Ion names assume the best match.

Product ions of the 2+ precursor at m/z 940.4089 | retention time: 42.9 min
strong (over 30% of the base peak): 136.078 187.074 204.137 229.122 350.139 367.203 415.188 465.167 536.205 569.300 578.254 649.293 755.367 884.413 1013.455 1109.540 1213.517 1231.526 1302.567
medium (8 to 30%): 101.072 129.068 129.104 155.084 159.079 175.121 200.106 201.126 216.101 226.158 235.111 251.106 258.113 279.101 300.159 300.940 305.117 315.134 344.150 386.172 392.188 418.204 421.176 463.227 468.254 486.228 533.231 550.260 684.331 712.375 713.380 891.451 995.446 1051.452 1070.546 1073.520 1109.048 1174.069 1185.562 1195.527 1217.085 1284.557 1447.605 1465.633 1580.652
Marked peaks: 129.104 y1-H2O, 136.078 imm. Y, 159.079 a2, 187.074 b2, 201.126 int(DI-CO), 204.137 y2, 229.122 int(DI), 235.111 int(YA), 251.106 int(DY-CO), 279.101 int(DY), 300.159 b3, 344.150 int(DID), 350.139 int(DYA), 367.203 y3, 392.188 int(IDY), 415.188 b4, 463.227 int(IDYA), 468.254 y4, 550.260 a5, 569.300 y5, 578.254 b5, 649.293 b6, 684.331 y6, 755.367 y7, 884.413 y8, 995.446 y9-H2O, 1013.455 y9, 1213.517 y10-H2O, 1231.526 y10, 1284.557 y11-H2O, 1302.567 y11, 1465.633 y12, 1580.652 y13
Call: ADIDYAW(diox)EEADTTYGK [high]
Mods: dioxidation on W7
Bond coverage: 13 of 15
Stretches of unproven order: A1-D2, G15-K16

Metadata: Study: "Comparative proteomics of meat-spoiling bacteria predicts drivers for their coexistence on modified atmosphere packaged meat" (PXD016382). Sample conditions: material: bacterial cells; medium: meat simulation medium; time: exponential growth phase. The protein sample was treated with trypsin for digestion. Spectra from Q Exactive HF-X, fragmentation method HCD.